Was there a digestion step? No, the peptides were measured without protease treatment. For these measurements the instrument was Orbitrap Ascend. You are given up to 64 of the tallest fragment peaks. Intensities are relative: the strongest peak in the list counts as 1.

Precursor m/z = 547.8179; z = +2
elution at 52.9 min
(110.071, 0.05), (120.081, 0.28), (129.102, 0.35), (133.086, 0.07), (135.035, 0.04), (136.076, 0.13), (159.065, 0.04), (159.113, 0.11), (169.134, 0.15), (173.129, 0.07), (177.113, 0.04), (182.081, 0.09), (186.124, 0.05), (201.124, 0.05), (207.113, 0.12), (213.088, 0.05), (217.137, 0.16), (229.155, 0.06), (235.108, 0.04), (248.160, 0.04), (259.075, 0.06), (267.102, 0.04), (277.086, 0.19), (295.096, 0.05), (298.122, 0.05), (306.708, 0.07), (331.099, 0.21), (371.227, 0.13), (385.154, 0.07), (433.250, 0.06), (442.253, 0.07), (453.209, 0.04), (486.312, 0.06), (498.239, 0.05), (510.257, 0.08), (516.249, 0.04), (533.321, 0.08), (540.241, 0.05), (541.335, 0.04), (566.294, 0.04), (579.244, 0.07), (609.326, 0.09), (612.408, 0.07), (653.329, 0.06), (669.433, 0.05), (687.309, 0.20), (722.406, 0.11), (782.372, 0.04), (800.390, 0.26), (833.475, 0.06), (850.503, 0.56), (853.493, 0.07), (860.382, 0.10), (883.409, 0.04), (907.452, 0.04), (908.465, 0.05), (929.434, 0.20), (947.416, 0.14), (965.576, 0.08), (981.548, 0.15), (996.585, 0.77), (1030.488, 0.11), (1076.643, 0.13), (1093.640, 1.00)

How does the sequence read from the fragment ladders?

The precursor ion (m/z 547.8179, charge 2+) has a neutral mass of 1093.621 Da.

The y series goes from the C-terminus, and its starting value is water plus a proton (19.018):
y1 182.081: +163.063 = Y
y? 510.257: +328.176 = an unassigned stretch
y? 609.326: +99.069 = V
y? 722.406: +113.080 = L/I
y? 850.503: +128.097 = K
y? 981.548: +131.045 = M
The last y ion falls 113.08 short of MH+, which corresponds to L/I

Result: LMKLV[328.176]Y, incomplete where a mass is shown. Any L could be I.

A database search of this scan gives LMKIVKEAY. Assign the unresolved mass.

328.176: KEA, 328.175 by calculation
Calculated mass 1093.621 Da; observed 1093.621 Da.

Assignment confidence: very high
Assignments:
ion	m/z
imm Y	136.08
y1	182.08
a2	217.14
y2-H2O	235.11
b4	486.31
y4	510.26
y5	609.33
y6	722.41
y7-NH3	833.48
y7	850.50
y8	981.55